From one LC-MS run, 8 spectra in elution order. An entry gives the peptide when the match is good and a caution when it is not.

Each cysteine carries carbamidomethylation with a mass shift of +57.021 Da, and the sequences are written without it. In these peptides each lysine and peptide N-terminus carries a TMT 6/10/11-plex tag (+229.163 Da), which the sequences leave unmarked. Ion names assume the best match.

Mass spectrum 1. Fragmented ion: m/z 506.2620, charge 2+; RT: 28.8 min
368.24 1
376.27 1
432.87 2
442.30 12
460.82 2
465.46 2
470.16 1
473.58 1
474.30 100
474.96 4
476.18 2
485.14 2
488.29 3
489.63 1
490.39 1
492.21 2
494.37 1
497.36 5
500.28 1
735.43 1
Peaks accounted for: -
Plausible peptides: unknown

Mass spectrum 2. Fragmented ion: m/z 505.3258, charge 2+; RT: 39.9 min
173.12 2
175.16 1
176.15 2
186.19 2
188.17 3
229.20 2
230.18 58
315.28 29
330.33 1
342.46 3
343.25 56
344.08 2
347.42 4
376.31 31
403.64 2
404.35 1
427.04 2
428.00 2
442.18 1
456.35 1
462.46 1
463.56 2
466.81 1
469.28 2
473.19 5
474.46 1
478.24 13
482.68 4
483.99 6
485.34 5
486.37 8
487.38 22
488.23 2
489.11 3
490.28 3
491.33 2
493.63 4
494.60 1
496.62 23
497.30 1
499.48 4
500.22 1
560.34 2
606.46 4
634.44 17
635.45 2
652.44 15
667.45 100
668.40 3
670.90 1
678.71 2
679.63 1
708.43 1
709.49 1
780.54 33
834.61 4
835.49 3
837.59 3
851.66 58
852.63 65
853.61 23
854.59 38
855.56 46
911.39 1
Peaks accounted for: -
Plausible peptides: unidentified

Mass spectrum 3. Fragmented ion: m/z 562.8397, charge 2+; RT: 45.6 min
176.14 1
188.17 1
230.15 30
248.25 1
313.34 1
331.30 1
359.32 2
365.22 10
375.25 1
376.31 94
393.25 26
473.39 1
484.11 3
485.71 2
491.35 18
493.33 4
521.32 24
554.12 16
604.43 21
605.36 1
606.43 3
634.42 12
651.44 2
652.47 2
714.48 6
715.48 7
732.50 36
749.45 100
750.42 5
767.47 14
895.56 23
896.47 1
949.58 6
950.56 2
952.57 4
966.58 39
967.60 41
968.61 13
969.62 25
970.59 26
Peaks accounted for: -
Plausible peptides: no reliable match

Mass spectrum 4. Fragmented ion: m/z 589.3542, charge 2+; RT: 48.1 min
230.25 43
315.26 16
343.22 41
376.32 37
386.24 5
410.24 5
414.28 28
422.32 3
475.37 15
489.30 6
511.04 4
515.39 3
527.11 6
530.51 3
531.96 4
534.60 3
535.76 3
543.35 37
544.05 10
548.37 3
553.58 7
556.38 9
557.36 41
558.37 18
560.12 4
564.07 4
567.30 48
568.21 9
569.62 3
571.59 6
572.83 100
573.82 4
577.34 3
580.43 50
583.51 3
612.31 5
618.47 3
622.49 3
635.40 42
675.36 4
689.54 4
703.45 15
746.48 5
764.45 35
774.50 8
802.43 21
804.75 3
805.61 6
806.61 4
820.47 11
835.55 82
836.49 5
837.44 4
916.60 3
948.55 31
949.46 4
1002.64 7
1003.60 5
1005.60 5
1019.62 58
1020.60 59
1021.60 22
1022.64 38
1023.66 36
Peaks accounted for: -
Plausible peptides: no confident match

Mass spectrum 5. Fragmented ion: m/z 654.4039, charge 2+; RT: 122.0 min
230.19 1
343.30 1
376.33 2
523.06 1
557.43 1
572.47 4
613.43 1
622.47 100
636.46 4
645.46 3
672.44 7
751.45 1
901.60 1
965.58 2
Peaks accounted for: 376.33 = y1 | 636.46 = y3 | 965.58 = y6 | 343.30 = b1 | 557.43 = b3 | 672.44 = b4 | 645.46 = parent-H2O²⁺
Plausible peptides:
* LTLDLM(ox)K (confidence 0.90)
PTMs: oxidation on M6 | Precursor mass error: -0.3 ppm

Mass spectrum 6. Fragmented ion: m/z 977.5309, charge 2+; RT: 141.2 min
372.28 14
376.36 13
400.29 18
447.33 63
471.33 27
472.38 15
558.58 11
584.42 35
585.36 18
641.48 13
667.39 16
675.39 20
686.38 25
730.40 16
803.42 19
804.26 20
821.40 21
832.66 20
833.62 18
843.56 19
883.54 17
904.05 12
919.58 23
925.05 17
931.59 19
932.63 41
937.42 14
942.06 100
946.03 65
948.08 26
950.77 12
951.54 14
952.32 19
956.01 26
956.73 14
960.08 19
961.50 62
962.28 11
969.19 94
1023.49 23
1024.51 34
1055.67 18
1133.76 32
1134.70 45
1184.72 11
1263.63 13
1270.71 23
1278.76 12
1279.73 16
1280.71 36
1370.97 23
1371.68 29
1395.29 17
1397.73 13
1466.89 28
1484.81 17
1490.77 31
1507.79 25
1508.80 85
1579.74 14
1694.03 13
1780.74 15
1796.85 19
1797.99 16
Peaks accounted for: -
Plausible peptides: unidentified

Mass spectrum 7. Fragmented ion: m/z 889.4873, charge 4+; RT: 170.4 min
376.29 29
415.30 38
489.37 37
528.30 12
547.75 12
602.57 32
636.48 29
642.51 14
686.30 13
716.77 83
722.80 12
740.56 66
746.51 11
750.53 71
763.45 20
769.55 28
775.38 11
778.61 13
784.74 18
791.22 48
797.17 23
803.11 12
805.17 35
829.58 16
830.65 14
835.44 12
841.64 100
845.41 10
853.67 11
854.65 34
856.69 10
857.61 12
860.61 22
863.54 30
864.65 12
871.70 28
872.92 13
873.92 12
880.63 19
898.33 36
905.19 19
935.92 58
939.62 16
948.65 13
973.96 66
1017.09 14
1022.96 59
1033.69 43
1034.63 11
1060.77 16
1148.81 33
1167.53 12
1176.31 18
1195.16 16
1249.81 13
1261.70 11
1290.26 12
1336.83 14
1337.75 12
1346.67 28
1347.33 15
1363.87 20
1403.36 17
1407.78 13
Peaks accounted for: -
Plausible peptides: none found

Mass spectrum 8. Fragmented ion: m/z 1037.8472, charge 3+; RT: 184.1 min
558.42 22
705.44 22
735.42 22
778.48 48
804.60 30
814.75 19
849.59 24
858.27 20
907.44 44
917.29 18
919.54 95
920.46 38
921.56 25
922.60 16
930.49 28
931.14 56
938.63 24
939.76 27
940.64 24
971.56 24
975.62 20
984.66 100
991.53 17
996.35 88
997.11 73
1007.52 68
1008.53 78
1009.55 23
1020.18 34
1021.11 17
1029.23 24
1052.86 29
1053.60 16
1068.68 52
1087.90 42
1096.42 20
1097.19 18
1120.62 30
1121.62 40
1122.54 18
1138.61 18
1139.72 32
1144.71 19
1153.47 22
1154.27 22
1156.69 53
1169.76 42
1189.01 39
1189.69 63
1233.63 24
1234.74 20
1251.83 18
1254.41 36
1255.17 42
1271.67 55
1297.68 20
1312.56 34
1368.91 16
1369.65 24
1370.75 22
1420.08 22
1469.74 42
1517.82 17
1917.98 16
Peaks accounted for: -
Plausible peptides: unassigned

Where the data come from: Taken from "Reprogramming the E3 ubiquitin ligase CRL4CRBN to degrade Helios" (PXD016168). Species sampled: Homo sapiens. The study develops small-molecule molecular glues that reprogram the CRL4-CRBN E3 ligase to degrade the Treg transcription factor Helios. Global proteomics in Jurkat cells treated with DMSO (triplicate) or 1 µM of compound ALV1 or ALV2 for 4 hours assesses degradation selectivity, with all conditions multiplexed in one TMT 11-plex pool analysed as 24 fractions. The sample was digested using trypsin. Fragment spectra were generated by CID and measured on Orbitrap Fusion Lumos. Fragment m/z values are accurate only to about 0.5.